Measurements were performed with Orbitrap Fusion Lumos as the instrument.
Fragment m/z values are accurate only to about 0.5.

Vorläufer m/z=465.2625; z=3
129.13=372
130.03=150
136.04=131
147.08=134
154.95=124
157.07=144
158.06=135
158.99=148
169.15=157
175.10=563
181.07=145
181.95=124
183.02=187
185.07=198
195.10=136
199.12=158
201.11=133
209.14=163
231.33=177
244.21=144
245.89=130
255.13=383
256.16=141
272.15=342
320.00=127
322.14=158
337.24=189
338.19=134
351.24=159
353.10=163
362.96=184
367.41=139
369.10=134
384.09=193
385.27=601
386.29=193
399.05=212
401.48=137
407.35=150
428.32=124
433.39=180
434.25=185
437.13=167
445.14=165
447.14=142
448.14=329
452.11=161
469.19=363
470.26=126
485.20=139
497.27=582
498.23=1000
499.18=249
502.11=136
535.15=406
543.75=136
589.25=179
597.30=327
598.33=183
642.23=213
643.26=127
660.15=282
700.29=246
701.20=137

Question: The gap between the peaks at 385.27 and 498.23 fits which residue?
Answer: With a residue mass of 113.08, leucine or isoleucine (L/I) matches the gap of 112.96.

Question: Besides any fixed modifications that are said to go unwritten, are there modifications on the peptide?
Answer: Yes. Modification list: ammonia loss on the N-terminus.

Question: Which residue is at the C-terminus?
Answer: Arginine (R)

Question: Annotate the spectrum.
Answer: y1 +R at 175.10, y2 +P at 272.15, y3 +I at 385.27, y4 +L at 498.23, y5 +V at 597.30, y10++ at 543.75, b2 +[Ammonia-loss]-QP at 209.14, b4 +VH at 445.14, b5 +G at 502.11, b6 +S at 589.25, b7 +A at 660.15, b8++ +H at 399.05, y1-H2O at 157.07, b5-NH3 at 485.20, a2 at 181.07, y3 iso1 at 386.29, y4 iso1 at 499.18

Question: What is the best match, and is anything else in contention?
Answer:
- [Ammonia-loss]-QPVHGSAHVLIPR, 99%